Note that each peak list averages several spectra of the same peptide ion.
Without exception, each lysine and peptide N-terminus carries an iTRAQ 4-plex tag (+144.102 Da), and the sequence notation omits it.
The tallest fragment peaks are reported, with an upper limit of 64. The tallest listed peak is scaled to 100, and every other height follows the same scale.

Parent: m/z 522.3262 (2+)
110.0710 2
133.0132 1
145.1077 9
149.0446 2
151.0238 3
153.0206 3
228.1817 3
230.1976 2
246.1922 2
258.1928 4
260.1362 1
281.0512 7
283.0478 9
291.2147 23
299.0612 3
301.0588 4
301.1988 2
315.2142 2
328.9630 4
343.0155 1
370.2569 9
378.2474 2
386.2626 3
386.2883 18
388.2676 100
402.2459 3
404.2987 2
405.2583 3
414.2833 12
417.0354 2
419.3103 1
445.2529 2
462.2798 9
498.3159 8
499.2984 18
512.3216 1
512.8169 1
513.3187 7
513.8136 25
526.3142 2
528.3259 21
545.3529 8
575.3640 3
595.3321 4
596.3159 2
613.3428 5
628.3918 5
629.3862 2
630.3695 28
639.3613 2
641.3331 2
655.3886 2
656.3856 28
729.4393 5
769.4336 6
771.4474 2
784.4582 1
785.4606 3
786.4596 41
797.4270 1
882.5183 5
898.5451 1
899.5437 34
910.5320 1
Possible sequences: {"IGVNQPK": 0.99}
Modified residues: only the fixed ones
Formula: C41[13C]6H82N12[15N]2O12
Theoretical neutral mass: 1042.6379 Da
Backbone bonds with an ion: 6 of 6
Residues the ladder does not order: none
Matched peaks: 145.1077: whole tag; 230.1976: a1; 258.1928: b1; 291.2147: y1; 315.2142: b2; 370.2569: y2-18; 386.2883: a3; 388.2676: y2; 414.2833: b3; 498.3159: y3-18; 499.2984: y3-17; 513.3187: precursor-18^2+; 513.8136: precursor-17^2+; 528.3259: b4; 613.3428: y4-17; 628.3918: a5; 629.3862: a5 iso1; 630.3695: y4; 639.3613: b5-17; 656.3856: b5; 729.4393: y5; 769.4336: y6-17; 786.4596: y6

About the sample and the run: The sample under study is from Plasmodium falciparum. Ion dissociation was performed by HCD.